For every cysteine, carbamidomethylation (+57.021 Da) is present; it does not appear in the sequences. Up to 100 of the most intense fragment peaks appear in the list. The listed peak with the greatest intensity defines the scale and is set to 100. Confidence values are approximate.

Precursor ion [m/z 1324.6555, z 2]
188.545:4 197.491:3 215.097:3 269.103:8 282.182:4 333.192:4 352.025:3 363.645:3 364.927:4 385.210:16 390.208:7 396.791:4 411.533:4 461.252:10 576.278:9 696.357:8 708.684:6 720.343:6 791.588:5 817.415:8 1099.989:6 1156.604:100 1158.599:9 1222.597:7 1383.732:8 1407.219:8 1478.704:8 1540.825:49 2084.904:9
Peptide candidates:
#1 LFEAQMMDLSVNIPLEGALDAGWK (0.90)
Modified residues: none; Chemical formula: C119H186N28O36S2; Precursor mass error: -2.3 ppm; Share of listed intensity explained: 47%; Cleavages seen: 8 of 23; Precursor neutral mass: 2647.296 Da; Residues whose order the peaks leave open: L1-E3, A4-M6, M7-V11, N12-I13, P14-E16, G17-L19, A21-G22, W23-K24
Labelled peaks: y2 = 333.192; b3 = 390.208; y4 = 461.252; y5 = 576.278; b6 = 720.343; y8 = 817.415; y11 = 1156.604; y13 = 1383.732

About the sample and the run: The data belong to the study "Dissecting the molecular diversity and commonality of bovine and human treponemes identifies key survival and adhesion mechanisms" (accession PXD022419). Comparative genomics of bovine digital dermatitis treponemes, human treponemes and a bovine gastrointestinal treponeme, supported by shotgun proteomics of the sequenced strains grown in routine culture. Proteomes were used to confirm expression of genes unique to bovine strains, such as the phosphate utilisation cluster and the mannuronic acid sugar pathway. Recorded for this sample: organism: Treponema phagedenis; material: cell pellet. For digestion, trypsin was used. Note that the instrument was Q Exactive.